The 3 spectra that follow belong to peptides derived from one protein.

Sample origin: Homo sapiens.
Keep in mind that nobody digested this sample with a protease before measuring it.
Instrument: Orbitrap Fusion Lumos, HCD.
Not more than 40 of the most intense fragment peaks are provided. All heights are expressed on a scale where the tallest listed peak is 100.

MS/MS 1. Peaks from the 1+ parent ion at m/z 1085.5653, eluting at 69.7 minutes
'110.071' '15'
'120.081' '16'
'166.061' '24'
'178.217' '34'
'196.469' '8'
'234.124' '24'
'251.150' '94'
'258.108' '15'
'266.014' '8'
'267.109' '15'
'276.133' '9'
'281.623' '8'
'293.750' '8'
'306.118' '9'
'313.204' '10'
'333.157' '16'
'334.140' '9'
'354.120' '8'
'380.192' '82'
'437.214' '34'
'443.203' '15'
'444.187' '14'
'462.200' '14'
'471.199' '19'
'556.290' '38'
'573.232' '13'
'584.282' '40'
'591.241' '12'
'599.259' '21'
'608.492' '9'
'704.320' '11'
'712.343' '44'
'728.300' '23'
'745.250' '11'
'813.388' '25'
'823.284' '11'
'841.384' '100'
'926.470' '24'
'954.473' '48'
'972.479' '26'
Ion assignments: 972.479 [y8] | 251.150 [b2 +IH] | 380.192 [b3 +E] | 437.214 [b4 +G] | 584.282 [b5 +F] | 712.343 [b6 +Q] | 841.384 [b7 +E] | 954.473 [b8 +L] | 556.290 [a5] | 813.388 [a7] | 926.470 [a8] | 258.108 [QE internal] | 267.109 [HE internal] | 276.133 [FQ internal] | 333.157 [GFQ internal] | 334.140 [EGF internal] | 462.200 [EGFQ internal] | 471.199 [HEGF internal] | 110.071 [imm H] | 120.081 [imm F]
Leading candidate: IHEGFQELL (0.99)

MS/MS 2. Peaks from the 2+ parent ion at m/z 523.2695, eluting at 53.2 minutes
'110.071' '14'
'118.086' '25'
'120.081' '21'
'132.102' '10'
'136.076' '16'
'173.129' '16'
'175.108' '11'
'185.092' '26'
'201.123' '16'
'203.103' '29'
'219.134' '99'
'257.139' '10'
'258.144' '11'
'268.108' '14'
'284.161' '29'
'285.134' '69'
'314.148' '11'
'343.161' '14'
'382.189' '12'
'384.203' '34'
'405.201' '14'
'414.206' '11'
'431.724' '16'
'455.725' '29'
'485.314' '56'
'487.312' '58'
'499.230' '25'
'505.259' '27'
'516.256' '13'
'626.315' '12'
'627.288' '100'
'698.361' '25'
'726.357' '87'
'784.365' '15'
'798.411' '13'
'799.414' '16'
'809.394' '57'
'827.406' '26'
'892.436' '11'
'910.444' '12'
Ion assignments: 118.086 [y1 +V] | 219.134 [y2 +T] | 285.134 [b2 +FH] | 384.203 [b3 +V] | 499.230 [b4 +D] | 627.288 [b5 +Q] | 314.148 [b5^2] | 726.357 [b6 +V] | 827.406 [b7 +T] | 414.206 [b7^2] | 201.123 [y2-H2O] | 809.394 [b7-H2O] | 405.201 [b7-H2O^2] | 910.444 [b8-H2O] | 455.725 [b8-H2O^2] | 257.139 [a2] | 698.361 [a6] | 799.414 [a7] | 175.108 [TT-CO internal] | 185.092 [TT-H2O internal] | 203.103 [TT internal] | 343.161 [VDQ internal] | 110.071 [imm H] | 120.081 [imm F]
Leading candidate: FHVDQVTTV (0.99)

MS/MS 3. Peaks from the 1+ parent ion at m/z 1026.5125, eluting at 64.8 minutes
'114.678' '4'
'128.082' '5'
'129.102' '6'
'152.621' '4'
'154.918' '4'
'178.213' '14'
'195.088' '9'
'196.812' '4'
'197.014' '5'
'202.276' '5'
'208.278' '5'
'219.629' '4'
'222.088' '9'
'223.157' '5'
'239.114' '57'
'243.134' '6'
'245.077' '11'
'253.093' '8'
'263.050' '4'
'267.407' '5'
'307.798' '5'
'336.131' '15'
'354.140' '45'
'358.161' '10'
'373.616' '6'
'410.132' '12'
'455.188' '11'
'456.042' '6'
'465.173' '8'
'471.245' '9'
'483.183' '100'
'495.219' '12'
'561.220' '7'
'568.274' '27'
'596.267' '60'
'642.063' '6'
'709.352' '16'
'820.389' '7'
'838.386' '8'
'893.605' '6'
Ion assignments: 239.114 [b2 +TH] | 354.140 [b3 +D] | 483.183 [b4 +E] | 596.267 [b5 +I] | 709.352 [b6 +L] | 838.386 [b7 +E] | 465.173 [b4-H2O] | 820.389 [b7-H2O] | 455.188 [a4] | 568.274 [a5] | 243.134 [EI internal] | 245.077 [DE internal] | 253.093 [HD internal] | 358.161 [DEI internal] | 471.245 [DEIL internal] | 495.219 [HDEI internal]
Leading candidate: THDEILEGL (0.99)

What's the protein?
Alpha-1-antitrypsin (SERPINA1, P01009).

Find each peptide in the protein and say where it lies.
THDEILEGL (96-104), IHEGFQELL (116-124), FHVDQVTTV (232-240).

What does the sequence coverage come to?
covered=27; length=418 residues; coverage=6%